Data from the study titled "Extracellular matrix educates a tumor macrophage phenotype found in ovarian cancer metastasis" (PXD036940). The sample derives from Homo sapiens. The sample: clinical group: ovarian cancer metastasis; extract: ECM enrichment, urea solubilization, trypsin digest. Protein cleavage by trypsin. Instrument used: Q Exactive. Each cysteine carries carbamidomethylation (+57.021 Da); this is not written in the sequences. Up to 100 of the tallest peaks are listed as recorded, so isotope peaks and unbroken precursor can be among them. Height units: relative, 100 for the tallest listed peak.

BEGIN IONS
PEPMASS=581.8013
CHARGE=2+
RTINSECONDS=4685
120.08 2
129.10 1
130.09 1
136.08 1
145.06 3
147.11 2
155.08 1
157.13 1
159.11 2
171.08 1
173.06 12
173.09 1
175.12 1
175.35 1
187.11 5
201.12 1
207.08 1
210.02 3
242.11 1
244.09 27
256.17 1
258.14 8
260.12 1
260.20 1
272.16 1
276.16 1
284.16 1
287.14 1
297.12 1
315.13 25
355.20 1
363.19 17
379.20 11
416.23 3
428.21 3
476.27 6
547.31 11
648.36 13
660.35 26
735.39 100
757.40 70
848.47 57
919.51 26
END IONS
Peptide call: (carb)-EAALSTALSEK
Est. probability: 0.90
Calculated monoisotopic mass: 1161.5877 Da | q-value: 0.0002 | Source protein: Prelamin-A/C (LMNA, P02545) | Residues: 145-155 | Protein's organism: Homo sapiens | Measured neutral mass: 1161.588 Da
Fragment ions:
- y1, 147.11
- y2, 276.16
- y3, 363.19
- y4, 476.27
- y5, 547.31
- y6, 648.36
- y7, 735.39
- y8, 848.47
- y9, 919.51
- b1, 173.06
- b2, 244.09
- b3, 315.13
- b4, 428.21
- y1-H2O, 129.10
- y1-NH3, 130.09
- y2-H2O, 258.14
- y8-NH3²⁺, 416.23
- b3-H2O, 297.12
- a1, 145.06
- a3, 287.14
- internal TA-H2O, 155.08
- internal TA, 173.09
- internal LS, 201.12
- internal STA-H2O, 242.11
- internal AAL, 256.17
- internal STA, 260.12
- internal ALS, 272.16